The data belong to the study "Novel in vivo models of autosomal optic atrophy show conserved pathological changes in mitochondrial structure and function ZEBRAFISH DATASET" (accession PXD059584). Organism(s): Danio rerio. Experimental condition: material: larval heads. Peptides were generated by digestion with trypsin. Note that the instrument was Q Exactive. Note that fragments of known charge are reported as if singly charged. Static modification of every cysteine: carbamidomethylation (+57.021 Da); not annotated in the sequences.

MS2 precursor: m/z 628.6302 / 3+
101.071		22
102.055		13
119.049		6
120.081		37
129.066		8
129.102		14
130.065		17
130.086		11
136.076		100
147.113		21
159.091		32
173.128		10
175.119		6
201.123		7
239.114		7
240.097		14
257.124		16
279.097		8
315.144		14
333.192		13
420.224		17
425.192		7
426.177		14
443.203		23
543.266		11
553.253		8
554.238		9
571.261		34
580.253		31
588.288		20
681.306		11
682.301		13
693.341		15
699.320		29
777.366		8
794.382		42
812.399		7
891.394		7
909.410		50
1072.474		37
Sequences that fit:
  QQWQQLYDTLCSWK: 99%
Molecular formula: C85H122N22O25S
Precursor mass error: +0.8 ppm
Cleavages seen: 12 of 13
From protein: Eukaryotic translation initiation factor 3 subunit M (eif3m, Q7T3B0)
Protein's organism: Danio rerio
Neutral mass: 1882.869 Da
Order not shown by the fragments: none
Assignments:
- 136.076: imm. Y
- 909.410: y7
- 794.382: y6
- 1072.474: y8
- 571.261: b4
- 159.091: imm. W
- 580.253: y4
- 699.320: b5
- 443.203: b3
- 101.071: a1
- 147.113: y1
- 420.224: y3
- 257.124: b2
- 693.341: y5
- 129.102: y1-H2O
- 315.144: internal QW
- 426.177: b3-NH3
- 240.097: b2-NH3
- 333.192: y2
- 543.266: a4
- 130.086: y1-NH3
- 681.306: b5-H2O
- 554.238: b4-NH3
- 279.097: internal YD
- 553.253: b4-H2O
- 777.366: y6-NH3
- 425.192: b3-H2O
- 239.114: b2-H2O
- 891.394: y7-H2O
- 812.399: b6